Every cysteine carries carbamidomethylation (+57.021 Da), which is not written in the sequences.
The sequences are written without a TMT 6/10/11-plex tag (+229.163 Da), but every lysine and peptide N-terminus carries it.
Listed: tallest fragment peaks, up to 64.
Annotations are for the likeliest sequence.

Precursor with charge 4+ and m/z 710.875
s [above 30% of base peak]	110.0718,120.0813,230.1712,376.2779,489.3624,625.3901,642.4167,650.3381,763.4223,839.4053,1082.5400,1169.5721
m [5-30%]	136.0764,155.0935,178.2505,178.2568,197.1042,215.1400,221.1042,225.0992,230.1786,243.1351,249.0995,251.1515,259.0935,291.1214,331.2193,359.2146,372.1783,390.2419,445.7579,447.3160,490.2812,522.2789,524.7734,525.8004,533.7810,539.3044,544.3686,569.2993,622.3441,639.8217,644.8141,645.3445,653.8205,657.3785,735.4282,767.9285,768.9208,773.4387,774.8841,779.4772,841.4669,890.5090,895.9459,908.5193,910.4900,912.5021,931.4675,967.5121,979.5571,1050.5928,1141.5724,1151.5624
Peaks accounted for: 376.28: y1, 489.36: y2, 642.42: y3, 779.48: y4, 390.24: y4++, 908.52: y5, 979.56: y6, 490.28: y6++, 1050.59: y7, 525.80: y7++, 767.93: y11++, 359.21: b1, 522.28: b2, 650.34: b3, 763.42: b4, 910.49: b5, 967.51: b6, 1082.54: b7, 1169.57: b8, 653.82: b9++, 774.88: b11++, 839.41: b12++, 895.95: b13++, 931.47: b14++, 625.39: y3-NH3, 890.51: y5-H2O, 445.76: y5-H2O++, 1151.56: b8-H2O, 644.81: b9-H2O++, 331.22: a1, 622.34: a3, 735.43: a4, 1141.57: a8, 197.10: internal SH-CO, 215.14: internal LE-CO, 225.10: internal SH, 243.14: internal LE, 251.15: internal HL, 259.09: internal EE, 291.12: internal HH[+15.9949], 372.18: internal LEE, 110.07: immonium H, 120.08: immonium F, 136.08: immonium Y, 230.17: cleaved tag
Putative peptide: EYQIFGDSHLEEIAAEHH[+15.9949]LK
Match confidence: probable, 90%
Other candidates: none
Modifications: oxidation on H18
Molecular formula: C122[13C]8H196N30[15N]2O39
Explained intensity: 85%
Backbone bonds with an ion: 18 of 19
Source protein: Iron-sulfur cluster carrier protein (Dhaf_1985, B8FRB0)
Protein positions: 219-238
Species: Desulfitobacterium hafniense
Precursor neutral mass: 2839.471 Da
Residues whose order the peaks leave open: L10-E11

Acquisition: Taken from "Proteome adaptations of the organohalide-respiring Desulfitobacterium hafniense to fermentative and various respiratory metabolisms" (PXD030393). Biological source: Desulfitobacterium hafniense DCB-2. Conditions of this sample: strain: DCB-2; material: cells; extract: OFF-Gel peptide fraction; fraction: 02. Protease used: trypsin. Instrument: Orbitrap Fusion Lumos; fragmentation: HCD.